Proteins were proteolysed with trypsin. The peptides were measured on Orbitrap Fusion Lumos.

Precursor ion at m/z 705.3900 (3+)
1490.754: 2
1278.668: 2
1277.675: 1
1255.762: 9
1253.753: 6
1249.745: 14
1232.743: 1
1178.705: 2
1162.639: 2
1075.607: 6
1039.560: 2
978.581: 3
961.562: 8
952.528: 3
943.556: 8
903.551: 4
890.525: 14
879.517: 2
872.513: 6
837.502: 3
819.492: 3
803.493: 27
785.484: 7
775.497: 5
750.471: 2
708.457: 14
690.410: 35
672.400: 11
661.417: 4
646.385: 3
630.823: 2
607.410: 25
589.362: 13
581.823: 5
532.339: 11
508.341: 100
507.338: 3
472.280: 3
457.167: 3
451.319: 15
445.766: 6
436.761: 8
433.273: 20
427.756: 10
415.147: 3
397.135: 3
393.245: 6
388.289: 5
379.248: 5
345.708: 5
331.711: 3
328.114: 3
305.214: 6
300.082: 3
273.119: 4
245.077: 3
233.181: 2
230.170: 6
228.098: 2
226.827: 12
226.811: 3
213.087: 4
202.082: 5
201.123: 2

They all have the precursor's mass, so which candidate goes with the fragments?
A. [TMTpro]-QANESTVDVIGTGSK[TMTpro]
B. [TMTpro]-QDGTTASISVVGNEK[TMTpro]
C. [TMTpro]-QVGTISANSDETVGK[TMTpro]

Option C. Matched ions (b and y): 2 for A, 2 for B and 17 for C.

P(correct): 0.99
Identified fragments: internal IS at 201.123 | internal NS at 202.082 | internal DE at 245.077 | internal SAN at 273.119 | cleaved tag at 305.214 | b1 at 433.273 | y1 at 451.319 | y2 at 508.341 | b2 at 532.339 | b3 at 589.362 | y3 at 607.410 | b4-H2O at 672.400 | b4 at 690.410 | y4 at 708.457 | a5 at 775.497 | b5-H2O at 785.484 | b5 at 803.493 | y5-H2O at 819.492 | y5 at 837.502 | b6-H2O at 872.513 | b6 at 890.525 | b7-H2O at 943.556 | y6 at 952.528 | b7 at 961.562 | y7 at 1039.560 | b8 at 1075.607 | b9 at 1162.639 | b10 at 1277.675 | b10 iso1 at 1278.668